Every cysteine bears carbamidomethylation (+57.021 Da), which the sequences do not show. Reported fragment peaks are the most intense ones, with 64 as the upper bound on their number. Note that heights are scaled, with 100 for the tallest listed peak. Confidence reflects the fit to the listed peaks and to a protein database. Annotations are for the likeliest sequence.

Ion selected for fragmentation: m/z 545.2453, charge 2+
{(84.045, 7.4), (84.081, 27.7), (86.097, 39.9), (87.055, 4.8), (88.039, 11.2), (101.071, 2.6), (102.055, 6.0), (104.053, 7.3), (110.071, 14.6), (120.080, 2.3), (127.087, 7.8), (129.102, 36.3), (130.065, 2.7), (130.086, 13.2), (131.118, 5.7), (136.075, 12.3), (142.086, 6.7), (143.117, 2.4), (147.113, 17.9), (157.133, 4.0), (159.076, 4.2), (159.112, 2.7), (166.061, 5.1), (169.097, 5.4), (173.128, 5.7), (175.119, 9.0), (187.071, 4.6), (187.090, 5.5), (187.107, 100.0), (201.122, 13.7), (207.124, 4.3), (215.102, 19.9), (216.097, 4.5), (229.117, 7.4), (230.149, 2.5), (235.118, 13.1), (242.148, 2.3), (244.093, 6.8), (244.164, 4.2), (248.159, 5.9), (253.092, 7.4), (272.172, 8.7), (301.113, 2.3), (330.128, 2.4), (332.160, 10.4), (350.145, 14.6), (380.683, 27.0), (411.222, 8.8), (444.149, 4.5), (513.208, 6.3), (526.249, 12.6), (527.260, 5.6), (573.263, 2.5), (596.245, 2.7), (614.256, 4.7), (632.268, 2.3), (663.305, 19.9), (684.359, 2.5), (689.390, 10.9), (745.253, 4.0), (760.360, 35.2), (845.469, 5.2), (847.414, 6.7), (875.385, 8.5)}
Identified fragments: 84.081 immonium K-NH3; 88.039 a(1); 110.071 immonium H; 129.102 y(1)-H2O; 130.086 y(1)-NH3; 136.075 immonium Y; 147.113 y(1); 187.107 a(2); 207.124 internal PH-CO; 215.102 b(2); 230.149 y(2)-H2O; 235.118 internal PH; 248.159 y(2); 253.092 internal HD; 330.128 b(3); 332.160 y(5)²⁺; 350.145 internal DPH; 380.683 y(6)²⁺; 411.222 y(3); 513.208 internal PHDY; 526.249 y(4); 614.256 internal PHDYT; 663.305 y(5); 760.360 y(6); 875.385 y(7)
Sequences that fit:
#1 DVDPHDYTK [99%]
Theoretical neutral mass: 1088.4775 Da | Cleavages seen: 7 of 8 | Source protein: Small ribosomal subunit protein eS19 (MEDL_41839, A0A8S3T4R2) | Position in protein: 49-57 | Organism: Mytilus edulis | Observed mass: 1088.476 Da

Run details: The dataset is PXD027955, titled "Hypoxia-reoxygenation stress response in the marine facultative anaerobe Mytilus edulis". The sample was obtained from Mytilus edulis. Conditions of this sample: material: digestive gland mitochondria; extract: phosphoprotein enrichment; treatment: normoxic control. Proteins were digested with trypsin. Measured on Q Exactive.